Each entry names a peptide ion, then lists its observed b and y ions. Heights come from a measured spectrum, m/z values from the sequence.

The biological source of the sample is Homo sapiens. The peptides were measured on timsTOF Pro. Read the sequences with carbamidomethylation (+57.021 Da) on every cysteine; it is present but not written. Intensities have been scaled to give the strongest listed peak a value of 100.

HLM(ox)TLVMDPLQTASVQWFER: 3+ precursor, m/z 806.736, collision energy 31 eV
1396.6963 <48> b12+
1364.6957 <21> y11+
1295.6487 <25> b11+
1251.6117 <23> y10+
1167.5901 <41> b10+
1123.5531 <23> y9+
1022.5054 <48> y8+
960.4879 <41> y16++
957.4532 <95> b8+
951.4683 <20> y7+
864.4363 <53> y6+
842.4263 <93> b7+
765.3679 <33> y5+
731.3779 <52> y12++
711.3858 <79> b6+
698.8518 <78> b12++
648.3279 <79> b11++
626.3094 <60> y10++
584.2986 <96> b10++
562.2802 <8> y9++
527.7567 <100> b9++
451.2299 <83> y3+
432.7218 <82> y6++

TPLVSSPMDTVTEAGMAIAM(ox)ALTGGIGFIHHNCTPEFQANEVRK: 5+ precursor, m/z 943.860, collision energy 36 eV
1358.6508 <45> b13+
1029.4921 <35> b10+
716.4050 <46> y6+
312.1918 <100> b3+

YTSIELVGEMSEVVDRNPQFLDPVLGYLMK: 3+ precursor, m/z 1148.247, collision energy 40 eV
992.4935 <38> b9+
961.9619 <84> b17++
953.4982 <90> y16++
920.5274 <18> y8+
806.4294 <51> b7+
707.3610 <100> b6+
594.2770 <68> b5+

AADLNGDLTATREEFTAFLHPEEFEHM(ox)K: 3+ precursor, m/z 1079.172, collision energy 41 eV
1459.6675 <85> y11+
1087.5293 <59> b20++
1062.4561 <32> y8+
871.4156 <70> b9+
765.8560 <100> y12++
707.3181 <57> y5+
657.2839 <80> b7+
431.2071 <79> y3+

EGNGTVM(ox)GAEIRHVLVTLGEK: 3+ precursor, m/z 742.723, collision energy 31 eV
1020.5490 <62> y19++
995.5884 <6> y9+
963.5275 <47> y18++
935.0168 <84> y17++
884.4929 <61> y16++
858.5295 <13> y8+
834.9587 <84> y15++
833.3458 <30> b9+
761.4410 <48> y14++
759.4611 <67> y7+
734.3541 <34> b14++
705.2872 <63> b7+
697.4117 <7> y12++
646.3770 <48> y6+
632.8904 <100> y11++
616.2904 <53> b12++
576.3484 <43> y10++
547.3086 <52> y5+
459.1834 <73> b5+
446.2609 <32> y4+
358.1357 <67> b4+
333.1768 <75> y3+
276.1554 <58> y2+

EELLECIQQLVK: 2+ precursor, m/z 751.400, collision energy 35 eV
1256.6191 <23> b10+
1243.7079 <5> y10+
1143.5350 <5> b9+
1130.6238 <45> y9+
1017.5397 <64> y8+
1015.4765 <27> b8+
888.4971 <52> y7+
887.4179 <34> b7+
774.3339 <37> b6+
728.4665 <23> y6+
615.3824 <79> y5+
614.3032 <82> b5+
487.3239 <44> y4+
485.2606 <100> b4+
372.1765 <81> b3+
359.2653 <43> y3+
259.0925 <62> b2+
246.1812 <91> y2+